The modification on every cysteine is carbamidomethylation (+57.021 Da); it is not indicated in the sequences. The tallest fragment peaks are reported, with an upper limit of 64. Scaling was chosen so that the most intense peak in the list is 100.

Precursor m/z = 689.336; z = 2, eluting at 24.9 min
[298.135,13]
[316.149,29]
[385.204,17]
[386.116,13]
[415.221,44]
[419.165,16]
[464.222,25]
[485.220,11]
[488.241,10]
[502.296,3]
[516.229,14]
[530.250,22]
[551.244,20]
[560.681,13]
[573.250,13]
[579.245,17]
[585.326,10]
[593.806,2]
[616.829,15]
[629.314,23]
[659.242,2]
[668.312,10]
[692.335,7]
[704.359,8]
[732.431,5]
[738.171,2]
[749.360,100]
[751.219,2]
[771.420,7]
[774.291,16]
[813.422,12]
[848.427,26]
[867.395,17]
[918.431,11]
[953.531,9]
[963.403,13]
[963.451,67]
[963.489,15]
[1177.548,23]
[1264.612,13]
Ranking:
* LSDVDVGIDMGTR - 0.99
Modified residues: none
Molecular formula: C56H96N16O22S
Calculated mass: 1376.6606 Da
Matched intensity: 61%
Backbone bonds with an ion: 8 of 12
Precursor neutral mass: 1376.657 Da
Assignments: b3-H2O = 298.135; b3 = 316.149; internal-DVGI = 385.204; b4 = 415.221; y4 = 464.222; b5 = 530.250; y5 = 579.245; b6 = 629.314; b7-H2O = 668.312; y6 = 692.335; y7 = 749.360; y8 = 848.427; y9 = 963.451; y11 = 1177.548

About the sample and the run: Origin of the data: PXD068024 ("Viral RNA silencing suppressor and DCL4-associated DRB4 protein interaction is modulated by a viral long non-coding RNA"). Organism: Nicotiana benthamiana. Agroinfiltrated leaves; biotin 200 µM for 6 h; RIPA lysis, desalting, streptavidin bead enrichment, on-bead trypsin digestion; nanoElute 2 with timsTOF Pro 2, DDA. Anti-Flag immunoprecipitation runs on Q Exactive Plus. Peptides were generated by digestion with trypsin.